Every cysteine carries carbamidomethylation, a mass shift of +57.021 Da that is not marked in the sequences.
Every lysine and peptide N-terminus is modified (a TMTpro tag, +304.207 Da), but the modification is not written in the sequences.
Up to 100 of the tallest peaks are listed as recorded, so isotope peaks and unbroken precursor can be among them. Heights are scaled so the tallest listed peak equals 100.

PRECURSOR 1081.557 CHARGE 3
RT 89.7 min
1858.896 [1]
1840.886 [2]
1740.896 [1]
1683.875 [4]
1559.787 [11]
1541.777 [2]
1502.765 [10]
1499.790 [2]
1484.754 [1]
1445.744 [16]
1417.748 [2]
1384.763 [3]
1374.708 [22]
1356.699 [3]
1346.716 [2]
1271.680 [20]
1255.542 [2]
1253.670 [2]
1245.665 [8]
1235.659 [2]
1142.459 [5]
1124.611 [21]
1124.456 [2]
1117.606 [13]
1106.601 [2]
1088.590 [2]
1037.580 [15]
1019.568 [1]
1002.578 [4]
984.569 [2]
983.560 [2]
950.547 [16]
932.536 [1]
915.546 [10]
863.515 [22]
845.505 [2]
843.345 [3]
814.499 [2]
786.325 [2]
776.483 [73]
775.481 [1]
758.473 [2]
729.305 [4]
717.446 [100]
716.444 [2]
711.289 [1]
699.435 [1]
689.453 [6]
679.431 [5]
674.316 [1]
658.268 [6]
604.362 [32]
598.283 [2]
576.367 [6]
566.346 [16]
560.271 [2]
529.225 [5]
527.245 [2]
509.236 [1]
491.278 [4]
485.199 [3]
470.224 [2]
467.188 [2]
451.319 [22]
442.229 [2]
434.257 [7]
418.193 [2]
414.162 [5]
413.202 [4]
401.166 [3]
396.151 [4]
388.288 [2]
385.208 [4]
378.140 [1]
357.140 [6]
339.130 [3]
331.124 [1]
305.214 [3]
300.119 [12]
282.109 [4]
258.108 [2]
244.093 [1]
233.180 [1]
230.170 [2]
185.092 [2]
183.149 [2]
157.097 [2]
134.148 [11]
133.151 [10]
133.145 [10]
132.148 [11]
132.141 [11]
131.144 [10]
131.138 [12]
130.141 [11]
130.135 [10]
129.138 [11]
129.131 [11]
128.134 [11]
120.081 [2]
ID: EGLLPTSDQEAGGPSDIFSSSSPLDK, probability 0.99
Elemental formula: C128[13C]14H226N30[15N]4O51
Calculated mass: 3241.6487 Da
Explained intensity: 91%
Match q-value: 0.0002
Neutral mass: 3241.649 Da
Order taken from the database: P14-S15
Peak assignments: 451.319 is y1, 566.346 is y2, 679.431 is y3, 776.483 is y4, 863.515 is y5, 950.547 is y6, 1037.580 is y7, 1124.611 is y8, 1271.680 is y9, 1384.763 is y10, 1499.790 is y11, 1683.875 is y13, 1740.896 is y14, 434.257 is b1, 491.278 is b2, 604.362 is b3, 717.446 is b4, 814.499 is b5, 915.546 is b6, 1002.578 is b7, 1117.606 is b8, 1245.665 is b9, 1374.708 is b10, 1445.744 is b11, 1502.765 is b12, 1559.787 is b13, 1858.896 is b16, 758.473 is y4-H2O, 845.505 is y5-H2O, 932.536 is y6-H2O, 1019.568 is y7-H2O, 1106.601 is y8-H2O, 1253.670 is y9-H2O, 699.435 is b4-H2O, 984.569 is b7-H2O, 1356.699 is b10-H2O, 1484.754 is b12-H2O, 1541.777 is b13-H2O, 1840.886 is b16-H2O, 576.367 is a3, 689.453 is a4, 1346.716 is a10, 1417.748 is a11, 157.097 is internal PS-CO, 185.092 is internal PS, 244.093 is internal DQ, 258.108 is internal QE, 282.109 is internal PSD-H2O, 300.119 is internal PSD, 331.124 is internal SDQ, 357.140 is internal GPSD, 385.208 is internal SSPL, 401.166 is internal PTSD, 413.202 is internal PSDI, 529.225 is internal PTSDQ, 560.271 is internal PSDIF, 658.268 is internal PTSDQE, 120.081 is imm. F, 305.214 is whole tag, 128.134 is reporter ion, 129.131 is reporter ion, 129.138 is reporter ion, 130.135 is reporter ion, 130.141 is reporter ion, 131.138 is reporter ion, 131.144 is reporter ion, 132.141 is reporter ion, 132.148 is reporter ion, 133.145 is reporter ion, 133.151 is reporter ion, 134.148 is reporter ion

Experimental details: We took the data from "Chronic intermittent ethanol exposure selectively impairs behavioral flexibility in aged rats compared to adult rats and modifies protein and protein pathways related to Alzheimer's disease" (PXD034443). Source organism: Rattus norvegicus. Sample conditions: material: hippocampus; time: aged (70 weeks old at start); tmt mix: ethanol gavage and water gavage rats; fraction: 21. Protease for the digest: trypsin. Instrument | Q Exactive HF.